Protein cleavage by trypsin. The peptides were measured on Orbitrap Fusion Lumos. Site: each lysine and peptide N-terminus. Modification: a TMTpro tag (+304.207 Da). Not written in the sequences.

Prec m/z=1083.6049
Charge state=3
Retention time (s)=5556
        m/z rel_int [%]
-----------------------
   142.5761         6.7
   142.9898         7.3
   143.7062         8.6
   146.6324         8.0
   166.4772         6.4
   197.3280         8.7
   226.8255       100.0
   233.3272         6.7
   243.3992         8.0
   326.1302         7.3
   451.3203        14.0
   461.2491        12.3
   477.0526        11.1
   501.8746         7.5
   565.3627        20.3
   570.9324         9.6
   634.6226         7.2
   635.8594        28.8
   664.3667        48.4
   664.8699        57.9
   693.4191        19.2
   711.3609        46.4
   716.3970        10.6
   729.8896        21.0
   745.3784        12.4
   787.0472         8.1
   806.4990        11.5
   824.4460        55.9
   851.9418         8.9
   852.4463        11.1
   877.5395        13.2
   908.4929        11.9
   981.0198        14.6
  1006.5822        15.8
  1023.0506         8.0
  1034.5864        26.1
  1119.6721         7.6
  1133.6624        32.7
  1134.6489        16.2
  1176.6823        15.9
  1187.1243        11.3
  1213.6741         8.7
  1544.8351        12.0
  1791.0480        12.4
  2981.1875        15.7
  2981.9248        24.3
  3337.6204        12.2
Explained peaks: y(1) +K = 451.3203 | y(2) +N = 565.3627 | y(3) +Q = 693.4191 | y(4) +L = 806.4990 | y(5) +A = 877.5395 | y(6) +E = 1006.5822 | y(7) +I = 1119.6721 | y(8) +G = 1176.6823 | y(14) = 1791.0480 | b(4) = 711.3609 | b(5) +I = 824.4460 | b(7) +PL = 1034.5864 | b(8) +V = 1133.6624 | b(9)^2 +H = 635.8594 | b(10)^2 +G = 664.3667 | b(11)^2 +M = 729.8896 | b(13)^2 +PF = 851.9418 | b(14)^2 +I = 908.4929 | internal HGM = 326.1302 | b(10)^2 iso1 = 664.8699 | b(13)^2 iso1 = 852.4463
Suggested sequence: SFGDIPLVHGMPFISGIGIEALQNK
Match confidence: 99%
Modified residues: only the fixed ones
Molecular formula: C137[13C]14H240N32[15N]4O40S
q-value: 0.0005
Order not fixed by the main ion series: S1-D4, P6-L7, P12-F13, S15-I17